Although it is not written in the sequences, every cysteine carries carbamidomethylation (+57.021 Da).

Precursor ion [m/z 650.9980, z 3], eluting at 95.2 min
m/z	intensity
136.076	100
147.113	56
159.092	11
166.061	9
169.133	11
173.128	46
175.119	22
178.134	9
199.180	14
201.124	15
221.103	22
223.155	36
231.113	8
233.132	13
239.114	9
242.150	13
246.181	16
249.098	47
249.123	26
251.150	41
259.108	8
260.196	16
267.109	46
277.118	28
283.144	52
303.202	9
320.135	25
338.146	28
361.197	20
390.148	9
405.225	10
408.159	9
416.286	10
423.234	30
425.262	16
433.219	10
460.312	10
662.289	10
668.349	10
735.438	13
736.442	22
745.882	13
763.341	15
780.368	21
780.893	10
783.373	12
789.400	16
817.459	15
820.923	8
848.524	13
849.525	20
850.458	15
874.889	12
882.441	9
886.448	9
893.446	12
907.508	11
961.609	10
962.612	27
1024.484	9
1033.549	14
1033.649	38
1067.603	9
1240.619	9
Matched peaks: 147.113 [y1] | 246.181 [y2] | 173.128 [y3++] | 817.459 [y7] | 1067.603 [y9] | 820.923 [y14++] | 283.144 [a2] | 136.076 [Y immonium]
Proposed peptide: YFTDQTQHILNNMVVK [good, 90%]
Chemical formula: C87H135N23O26S | Explained intensity: 24% | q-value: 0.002 | From protein: Alpha-mannosidase (man2a2, A0A8C4GPR9) | Stretches of unproven order: Y1-F2, T3-Q7, H8-I9, L10-M13
Probably mixed in: EHALLAFTLGVK (2+, m/z 649.88): 267.109 [b2] | 303.202 [y3] | 338.146 [b3] | 416.286 [y4] | 735.438 [y7] | 848.524 [y8] | 961.609 [y9]

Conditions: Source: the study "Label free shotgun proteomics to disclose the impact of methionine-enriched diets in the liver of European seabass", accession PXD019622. Sampled organism(s): Dicentrarchus labrax. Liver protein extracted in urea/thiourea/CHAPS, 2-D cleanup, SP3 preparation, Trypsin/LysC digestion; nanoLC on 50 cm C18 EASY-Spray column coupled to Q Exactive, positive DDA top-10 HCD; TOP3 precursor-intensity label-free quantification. The sample: material: liver; time: 85 days of feeding. Peptides were generated by digestion with trypsin. The instrument was Q Exactive.